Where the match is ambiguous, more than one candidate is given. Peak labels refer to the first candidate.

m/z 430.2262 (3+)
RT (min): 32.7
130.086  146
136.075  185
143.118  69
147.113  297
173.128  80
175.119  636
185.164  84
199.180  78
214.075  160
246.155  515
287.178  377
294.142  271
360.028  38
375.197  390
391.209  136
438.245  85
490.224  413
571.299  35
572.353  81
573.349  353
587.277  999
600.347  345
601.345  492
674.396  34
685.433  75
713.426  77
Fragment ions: 175.119: y1; 246.155: y2; 294.142: y5++; 375.197: y3; 391.209: b3; 490.224: y4; 571.299: y10++; 573.349: a5; 587.277: y5; 601.345: b5
Proposed sequence: FSRPITPDEAR - 0.99
Modified residues: none | Molecular formula: C56H89N17O18 | Theoretical neutral mass: 1287.6571 Da | Intensity explained: 66% | Stretches of unproven order: S2-R3, P4-I5

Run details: The sample: organism: Homo sapiens (ancient); material: dental calculus; extract: demineralized, SP3 protein extraction. Protease for the digest: trypsin. Data acquired on Q Exactive.